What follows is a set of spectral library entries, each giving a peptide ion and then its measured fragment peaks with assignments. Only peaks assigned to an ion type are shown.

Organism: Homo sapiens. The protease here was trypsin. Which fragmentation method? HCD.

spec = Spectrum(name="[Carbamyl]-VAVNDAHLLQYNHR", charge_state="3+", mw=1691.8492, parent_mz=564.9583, mass_to_charge=[110.07, 115.09, 136.08, 143.08, 143.12, 171.11, 175.12, 209.10, 214.12, 223.16, 230.08, 251.15, 285.19, 301.11, 312.18, 322.19, 324.13, 329.15, 400.18, 426.22, 438.17, 532.28, 540.79, 576.31, 589.28, 633.82, 690.84, 700.32, 717.34, 731.86, 740.37, 766.88, 767.38, 775.89, 813.40, 830.43, 926.48, 943.51, 1080.57, 1151.60, 1266.63], y=[22, 100, 3, 77, 27, 26, 22, 8, 46, 4, 8, 5, 3, 5, 6, 5, 4, 5, 4, 12, 12, 3, 23, 24, 23, 11, 53, 4, 35, 6, 41, 3, 11, 66, 3, 59, 3, 44, 18, 4, 3], ion=["H immonium", "a1", "Y immonium", "b1", "int AV-CO", "int AV", "y1", "int AH", "b2", "int HL-CO", "int ND", "int HL", "a3", "int NDA", "y2", "int AHL", "int DAH", "int VND", "int AVND", "y3", "int NDAH", "y8-NH3++", "y8++", "y9++", "y4", "y10++", "y11++", "y5-NH3", "y5", "y12-NH3++", "y12++", "y13-H2O++", "y13-NH3++", "y13++", "y6-NH3", "y6", "y7-NH3", "y7", "y8", "y9", "y10"])
Estimated confidence: secure

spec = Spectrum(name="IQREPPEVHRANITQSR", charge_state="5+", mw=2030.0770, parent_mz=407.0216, mass_to_charge=[110.07, 158.09, 175.12, 227.10, 262.15, 264.15, 372.20, 373.18, 390.21, 394.56, 414.21, 464.75, 469.92, 473.26, 476.59, 491.26, 502.27, 502.61, 511.26, 527.29, 533.29, 541.79, 591.33, 624.35, 646.85, 655.85, 704.38, 714.38, 850.44], y=[6, 6, 25, 8, 41, 22, 5, 23, 100, 8, 27, 5, 12, 9, 65, 46, 18, 22, 12, 11, 6, 61, 41, 6, 10, 11, 27, 60, 10], ion=["H immonium", "y1-NH3", "y1", "int EP", "y2", "b4++", "y3-H2O", "y3-NH3", "y3", "y10+++", "int QRE", "y8-NH3++", "y12+++", "y8++", "b12+++", "y4", "y13+++", "y13+++ 13C", "int QREP", "b4", "y9-NH3++", "y9++", "y10++", "b5", "y11-H2O++", "y11++", "y12++", "b12++", "b7"])
Estimated confidence: secure